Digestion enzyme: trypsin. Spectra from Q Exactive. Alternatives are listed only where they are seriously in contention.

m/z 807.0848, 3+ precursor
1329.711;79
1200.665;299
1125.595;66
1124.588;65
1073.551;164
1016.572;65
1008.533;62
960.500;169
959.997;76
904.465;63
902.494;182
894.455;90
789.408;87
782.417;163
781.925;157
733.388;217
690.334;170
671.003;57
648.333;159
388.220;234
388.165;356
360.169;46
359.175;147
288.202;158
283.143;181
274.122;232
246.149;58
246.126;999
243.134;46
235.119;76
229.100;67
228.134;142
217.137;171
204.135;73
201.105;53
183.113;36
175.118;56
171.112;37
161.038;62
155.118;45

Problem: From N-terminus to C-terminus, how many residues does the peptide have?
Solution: 21 residues long.

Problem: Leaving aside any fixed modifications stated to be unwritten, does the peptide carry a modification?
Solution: Yes, this peptide has carbamidomethylation on C1.

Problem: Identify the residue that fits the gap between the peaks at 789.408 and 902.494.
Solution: The two peaks differ by 113.086; this matches leucine or isoleucine (L/I), residue mass 113.084.

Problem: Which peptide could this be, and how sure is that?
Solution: C(cam)INLLENPHQGQILVSGEELR (prob. 99%)

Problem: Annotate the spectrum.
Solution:
175.118,y1
228.134,int. IN
235.119,int. PH
243.134,int. LE
246.126,a2
274.122,b2
288.202,y2
360.169,a3
388.165,b3
690.334,y6
733.388,y13^2+
781.925,y14^2+
789.408,y7
894.455,y16-H2O^2+
902.494,y8
959.997,y17^2+
960.500,y17^2+ isotope
1073.551,y19^2+
1200.665,y11

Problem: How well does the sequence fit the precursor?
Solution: Using the theoretical m/z of 807.0848, one obtains an error of 0.0 ppm.